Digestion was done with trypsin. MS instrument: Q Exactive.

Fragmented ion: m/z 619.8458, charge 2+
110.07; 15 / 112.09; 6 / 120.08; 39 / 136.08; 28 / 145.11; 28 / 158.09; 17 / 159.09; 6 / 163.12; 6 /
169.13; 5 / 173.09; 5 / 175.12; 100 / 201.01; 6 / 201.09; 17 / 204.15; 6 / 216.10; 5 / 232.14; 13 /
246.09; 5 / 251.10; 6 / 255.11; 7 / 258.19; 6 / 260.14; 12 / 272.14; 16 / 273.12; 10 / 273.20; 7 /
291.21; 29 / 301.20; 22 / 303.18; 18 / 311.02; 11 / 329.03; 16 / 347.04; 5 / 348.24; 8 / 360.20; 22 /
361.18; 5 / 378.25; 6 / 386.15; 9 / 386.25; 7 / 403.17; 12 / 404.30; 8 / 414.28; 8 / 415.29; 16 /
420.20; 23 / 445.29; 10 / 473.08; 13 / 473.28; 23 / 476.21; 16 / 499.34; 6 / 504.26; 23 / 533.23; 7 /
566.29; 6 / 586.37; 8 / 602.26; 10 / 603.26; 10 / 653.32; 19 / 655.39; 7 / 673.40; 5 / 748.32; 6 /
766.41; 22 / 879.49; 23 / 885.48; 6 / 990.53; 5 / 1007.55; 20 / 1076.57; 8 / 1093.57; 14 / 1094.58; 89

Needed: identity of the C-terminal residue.
That is arginine (R).

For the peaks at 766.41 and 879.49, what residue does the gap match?
gap=113.08; residue=leucine or isoleucine (L/I); residue mass=113.08

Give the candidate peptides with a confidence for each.
[iTRAQ4plex]-SQLLSYIDR
Match probability: 99%

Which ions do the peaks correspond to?
112.09,imm. R-NH3
136.08,imm. Y
145.11,cleaved tag
158.09,y1-NH3
175.12,y1
204.15,a1
232.14,b1
272.14,y2-H2O
273.12,y2-NH3
360.20,b2
445.29,a3
473.28,b3
566.29,y4
586.37,b4
653.32,y5
655.39,b5-H2O
673.40,b5
766.41,y6
879.49,y7
990.53,y8-NH3
1007.55,y8

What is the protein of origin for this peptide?
DNA replication licensing factor MCM7 (Mcm7, Q61881), residues 388 to 396.

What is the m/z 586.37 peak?
What appears at m/z 586.37 is b4, namely the first 4 residues (SQLL), charge 1+.